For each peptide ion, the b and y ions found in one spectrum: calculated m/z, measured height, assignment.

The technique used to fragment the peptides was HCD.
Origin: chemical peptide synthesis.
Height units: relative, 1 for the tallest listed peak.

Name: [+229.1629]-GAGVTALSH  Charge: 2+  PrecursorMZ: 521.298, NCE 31
- {156.077, 1.00} (y1)
- {243.109, 0.68} (y2)
- {356.193, 0.10} (y3)
- {358.229, 0.01} (b2)
- {415.250, 0.01} (b3)
- {427.230, 0.04} (y4)
- {514.319, 0.15} (b4)
- {528.278, 0.03} (y5)
- {615.366, 0.21} (b5)
- {686.403, 0.65} (b6)
- {799.488, 0.65} (b7)
- {886.520, 0.66} (b8)

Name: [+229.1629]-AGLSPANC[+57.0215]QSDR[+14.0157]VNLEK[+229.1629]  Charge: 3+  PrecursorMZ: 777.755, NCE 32
- {301.207, 0.32} (b1)
- {358.229, 0.17} (b2)
- {376.276, 0.42} (y1)
- {471.313, 0.43} (b3)
- {501.319, 1.00} (y6^2+)
- {505.318, 0.18} (y2)
- {558.345, 0.70} (b4)
- {618.402, 0.14} (y3)
- {666.378, 0.06} (y9^2+)
- {726.435, 0.13} (b6)
- {732.445, 0.27} (y4)
- {746.393, 0.55} (y10^2+)
- {750.875, 0.08} (b12^2+)
- {800.409, 0.07} (b13^2+)
- {831.514, 0.16} (y5)
- {840.478, 0.16} (b7)
- {887.459, 0.65} (y13^2+)
- {930.975, 0.47} (y14^2+)
- {978.494, 0.26} (b16^2+)
- {987.517, 0.22} (y15^2+)
- {1016.028, 0.49} (y16^2+)
- {1215.599, 0.07} (b10)
- {1330.626, 0.30} (b11)

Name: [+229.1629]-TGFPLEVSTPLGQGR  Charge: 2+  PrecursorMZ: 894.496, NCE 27
- {175.119, 0.08} (y1)
- {232.140, 0.05} (y2)
- {331.218, 0.27} (b1)
- {360.199, 0.02} (y3)
- {388.239, 0.23} (b2)
- {417.220, 0.06} (y4)
- {530.305, 0.01} (y5)
- {535.308, 1.00} (b3)
- {627.357, 0.18} (y6)
- {632.361, 0.02} (b4)
- {700.880, 0.01} (y13^2+)
- {728.405, 0.06} (y7)
- {745.445, 0.10} (b5)
- {815.437, 0.13} (y8)
- {874.487, 0.24} (b6)
- {914.505, 0.19} (y9)
- {973.556, 0.09} (b7)
- {1043.548, 0.06} (y10)
- {1060.588, 0.05} (b8)
- {1156.632, 0.02} (y11)
- {1161.635, 0.08} (b9)
- {1253.685, 0.34} (y12)
- {1371.772, 0.02} (b11)
- {1400.753, 0.02} (y13)
- {1457.775, 0.05} (y14)

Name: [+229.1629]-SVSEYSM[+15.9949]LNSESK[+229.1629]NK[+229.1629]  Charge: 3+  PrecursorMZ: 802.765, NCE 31
- {376.276, 0.50} (y1)
- {416.271, 0.50} (b2)
- {467.808, 1.00} (y4^2+)
- {575.845, 0.50} (y6^2+)
- {632.345, 1.00} (b4)
- {632.867, 0.50} (y7^2+)
- {795.409, 0.50} (b5)

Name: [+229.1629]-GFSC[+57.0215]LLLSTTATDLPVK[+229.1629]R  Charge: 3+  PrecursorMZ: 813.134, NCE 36
- {175.119, 0.13} (y1)
- {287.192, 0.06} (b1)
- {364.753, 0.10} (y4^2+)
- {421.295, 1.00} (y5^2+)
- {434.260, 0.10} (b2)
- {521.292, 0.06} (b3)
- {564.851, 0.03} (y8^2+)
- {615.374, 0.10} (y9^2+)
- {665.898, 0.06} (y10^2+)
- {681.323, 0.35} (b4)
- {709.414, 0.13} (y11^2+)
- {728.498, 0.29} (y4)
- {765.956, 0.10} (y12^2+)
- {794.407, 0.71} (b5)
- {822.498, 0.06} (y13^2+)
- {841.582, 0.39} (y5)
- {879.040, 0.03} (y14^2+)
- {907.491, 0.71} (b6)
- {956.609, 0.10} (y6)
- {959.056, 0.03} (y15^2+)
- {1002.572, 0.03} (y16^2+)
- {1020.575, 0.32} (b7)
- {1057.657, 0.19} (y7)
- {1107.607, 0.16} (b8)
- {1128.694, 0.19} (y8)
- {1132.142, 0.13} (b17^2+)
- {1229.741, 0.19} (y9)
- {1309.702, 0.03} (b10)
- {1330.789, 0.13} (y10)
- {1380.740, 0.03} (b11)
- {1417.821, 0.29} (y11)
- {1530.905, 0.13} (y12)
- {1596.814, 0.19} (b13)
- {1643.989, 0.06} (y13)

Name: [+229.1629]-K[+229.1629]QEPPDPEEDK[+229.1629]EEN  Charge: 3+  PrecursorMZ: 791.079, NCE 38
- {133.061, 0.01} (y1)
- {294.218, 0.05} (b1^2+)
- {358.247, 0.11} (b2^2+)
- {422.768, 0.59} (b3^2+)
- {471.295, 0.33} (b4^2+)
- {519.821, 0.02} (b5^2+)
- {577.335, 1.00} (b6^2+)
- {587.428, 0.07} (b1)
- {609.788, 0.04} (y8^2+)
- {715.487, 0.06} (b2)
- {715.828, 0.01} (y10^2+)
- {748.404, 0.11} (y4)
- {764.354, 0.09} (y11^2+)
- {812.417, 0.03} (b10^2+)
- {844.529, 0.17} (b3)
- {863.431, 0.04} (y5)
- {992.473, 0.04} (y6)
- {1121.516, 0.02} (y7)
- {1153.662, 0.07} (b6)
- {1218.569, 0.22} (y8)
- {1333.596, 0.01} (y9)
- {1430.648, 0.02} (y10)
- {1527.701, 0.03} (y11)

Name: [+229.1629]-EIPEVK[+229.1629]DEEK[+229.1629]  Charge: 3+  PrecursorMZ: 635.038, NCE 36
- {359.213, 0.15} (b1)
- {376.276, 0.04} (y1)
- {472.297, 0.10} (b2)
- {505.318, 0.02} (y2)
- {553.827, 0.02} (y5^2+)
- {577.863, 0.01} (b6^2+)
- {603.361, 0.04} (y6^2+)
- {634.361, 0.06} (y3)
- {635.376, 1.00} (b7^2+)
- {698.392, 0.03} (b4)
- {699.898, 0.02} (b8^2+)
- {716.408, 0.16} (y8^2+)
- {749.388, 0.02} (y4)
- {764.419, 0.01} (b9^2+)
- {772.950, 0.03} (y9^2+)
- {797.461, 0.01} (b5)

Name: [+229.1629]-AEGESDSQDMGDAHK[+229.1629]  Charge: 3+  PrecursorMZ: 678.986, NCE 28
- {257.171, 0.50} (y2^2+)
- {292.690, 0.50} (y3^2+)
- {376.276, 0.75} (y1)
- {378.714, 0.25} (y5^2+)
- {444.234, 1.00} (y6^2+)
- {513.335, 0.75} (y2)
- {584.372, 0.25} (y3)
- {609.293, 0.50} (y9^2+)
- {616.314, 0.25} (b4)
- {756.420, 0.50} (y5)
- {818.373, 0.50} (b6)
- {1148.490, 0.50} (b9)

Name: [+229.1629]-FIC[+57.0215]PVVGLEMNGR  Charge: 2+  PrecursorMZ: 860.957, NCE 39
- {175.119, 0.15} (y1)
- {232.140, 0.07} (y2)
- {346.183, 0.05} (y3)
- {377.239, 1.00} (b1)
- {477.224, 0.28} (y4)
- {490.323, 0.46} (b2)
- {606.266, 0.05} (y5)
- {650.353, 0.45} (b3)
- {719.350, 0.04} (y6)
- {747.406, 0.03} (b4)
- {776.372, 0.20} (y7)
- {846.474, 0.20} (b5)
- {875.440, 0.14} (y8)
- {945.543, 0.10} (b6)
- {974.509, 0.03} (y9)
- {1002.564, 0.13} (b7)
- {1071.562, 0.45} (y10)
- {1115.648, 0.03} (b8)
- {1231.592, 0.28} (y11)
- {1244.691, 0.05} (b9)
- {1344.676, 0.15} (y12)
- {1546.796, 0.02} (b12)

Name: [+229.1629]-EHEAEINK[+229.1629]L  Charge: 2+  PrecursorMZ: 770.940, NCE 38
- {359.213, 1.00} (b1)
- {489.360, 0.30} (y2)
- {496.272, 0.48} (b2)
- {591.838, 0.15} (y8^2+)
- {603.403, 0.63} (y3)
- {625.314, 0.70} (b3)
- {696.351, 0.30} (b4)
- {705.393, 0.30} (b8^2+)
- {716.487, 0.41} (y4)
- {825.394, 0.74} (b5)
- {845.529, 0.22} (y5)
- {916.567, 0.59} (y6)
- {938.478, 0.30} (b6)
- {1045.609, 0.33} (y7)
- {1052.521, 0.19} (b7)
- {1182.668, 0.37} (y8)

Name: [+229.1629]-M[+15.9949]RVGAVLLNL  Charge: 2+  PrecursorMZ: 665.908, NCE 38
- {132.102, 0.13} (y1)
- {246.145, 0.78} (y2)
- {359.229, 0.12} (y3)
- {380.720, 0.09} (b5^2+)
- {430.255, 0.54} (b6^2+)
- {472.313, 0.05} (y4)
- {486.797, 1.00} (b7^2+)
- {543.339, 0.60} (b8^2+)
- {600.360, 0.52} (b9^2+)
- {642.419, 0.02} (y6)
- {760.434, 0.03} (b5)
- {859.502, 0.16} (b6)
- {954.609, 0.16} (y9)
- {972.586, 0.24} (b7)
- {1085.670, 0.09} (b8)

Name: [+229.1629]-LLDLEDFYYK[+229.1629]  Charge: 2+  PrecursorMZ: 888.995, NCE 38
- {343.254, 0.67} (b1)
- {376.276, 0.47} (y1)
- {456.338, 0.27} (b2)
- {539.339, 0.41} (y2)
- {571.365, 1.00} (b3)
- {684.449, 0.15} (b4)
- {702.402, 0.22} (y3)
- {813.492, 0.15} (b5)
- {849.471, 0.35} (y4)
- {928.519, 0.50} (b6)
- {964.498, 0.14} (y5)
- {1075.587, 0.18} (b7)
- {1093.540, 0.09} (y6)
- {1206.624, 0.15} (y7)
- {1238.651, 0.08} (b8)
- {1321.651, 0.06} (y8)
- {1401.714, 0.02} (b9)
- {1434.735, 0.06} (y9)

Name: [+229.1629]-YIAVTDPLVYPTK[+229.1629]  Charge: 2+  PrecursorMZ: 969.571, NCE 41
- {376.276, 0.38} (y1)
- {393.234, 1.00} (b1)
- {477.323, 0.09} (y2)
- {506.318, 0.50} (b2)
- {574.376, 0.58} (y3)
- {577.355, 0.55} (b3)
- {676.423, 0.16} (b4)
- {737.440, 0.18} (y4)
- {777.471, 0.05} (b5)
- {836.508, 0.02} (y5)
- {892.498, 0.23} (b6)
- {989.551, 0.01} (b7)
- {1046.645, 0.03} (y7)
- {1102.635, 0.03} (b8)

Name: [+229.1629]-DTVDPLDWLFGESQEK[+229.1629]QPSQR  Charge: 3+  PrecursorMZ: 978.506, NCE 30
- {175.119, 0.13} (y1)
- {303.178, 0.02} (y2)
- {345.197, 0.15} (b1)
- {390.210, 0.01} (y3)
- {446.245, 0.09} (b2)
- {486.793, 0.18} (y6^2+)
- {487.262, 0.24} (y4)
- {545.313, 0.12} (b3)
- {551.314, 0.03} (y7^2+)
- {615.321, 0.08} (y5)
- {658.860, 0.18} (y9^2+)
- {660.340, 1.00} (b4)
- {723.381, 0.02} (y10^2+)
- {751.892, 0.09} (y11^2+)
- {757.393, 0.02} (b5)
- {825.426, 0.11} (y12^2+)
- {870.477, 0.05} (b6)
- {881.968, 0.05} (y13^2+)
- {975.008, 0.47} (y14^2+)
- {985.504, 0.41} (b7)
- {1032.521, 0.04} (y15^2+)
- {1101.621, 0.02} (y7)
- {1137.589, 0.54} (y17^2+)
- {1160.099, 0.03} (b16^2+)
- {1171.583, 0.05} (b8)
- {1195.103, 0.04} (y18^2+)
- {1224.128, 0.08} (b17^2+)
- {1229.680, 0.02} (y8)
- {1244.637, 0.02} (y19^2+)
- {1284.667, 0.03} (b9)
- {1295.161, 0.03} (y20^2+)
- {1316.712, 0.04} (y9)
- {1380.200, 0.04} (b20^2+)
- {1431.736, 0.01} (b10)
- {1445.755, 0.01} (y10)
- {1502.776, 0.05} (y11)
- {1617.800, 0.01} (b12)
- {1649.844, 0.04} (y12)